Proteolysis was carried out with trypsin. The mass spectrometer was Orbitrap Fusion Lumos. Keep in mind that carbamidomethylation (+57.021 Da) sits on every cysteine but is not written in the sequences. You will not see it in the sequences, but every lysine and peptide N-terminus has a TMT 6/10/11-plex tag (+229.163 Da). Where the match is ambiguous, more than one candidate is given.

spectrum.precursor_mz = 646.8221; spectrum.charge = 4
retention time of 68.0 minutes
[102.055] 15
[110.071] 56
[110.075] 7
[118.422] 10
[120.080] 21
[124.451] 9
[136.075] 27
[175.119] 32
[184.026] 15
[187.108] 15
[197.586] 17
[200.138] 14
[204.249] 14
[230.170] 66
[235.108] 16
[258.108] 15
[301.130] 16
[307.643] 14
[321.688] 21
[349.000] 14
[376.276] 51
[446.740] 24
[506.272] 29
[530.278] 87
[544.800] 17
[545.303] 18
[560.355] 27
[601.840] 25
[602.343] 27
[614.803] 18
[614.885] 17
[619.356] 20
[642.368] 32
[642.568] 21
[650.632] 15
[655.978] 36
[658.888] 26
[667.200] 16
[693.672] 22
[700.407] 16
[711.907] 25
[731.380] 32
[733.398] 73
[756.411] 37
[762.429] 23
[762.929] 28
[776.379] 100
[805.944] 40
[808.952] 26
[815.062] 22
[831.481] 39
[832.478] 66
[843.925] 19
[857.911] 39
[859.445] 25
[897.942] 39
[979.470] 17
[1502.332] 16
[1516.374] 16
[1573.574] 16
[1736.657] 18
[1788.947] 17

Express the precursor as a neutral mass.
Computed: 2583.259 Da. Method: (m/z − 1.00728) × 4.

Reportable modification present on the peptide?
Nope.

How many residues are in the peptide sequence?
It contains 17 residues.

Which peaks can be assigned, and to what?
mz,ion
175.12,y1 +R
506.27,y4 +FSP
619.36,y5 +L
733.40,y6 +N
897.94,y12^2+
979.47,y13^2+ +Y
530.28,b3 +DGQ
776.38,b9^2+
857.91,b10^2+ +Y
655.98,b12^3+ +HN
693.67,b13^3+ +L
642.57,precursor-NH3^4+
102.06,imm E
110.07,imm H
120.08,imm F
136.08,imm Y
230.17,whole tag

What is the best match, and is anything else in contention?
- DGQPYCEKDYHNLFSPR (very strong)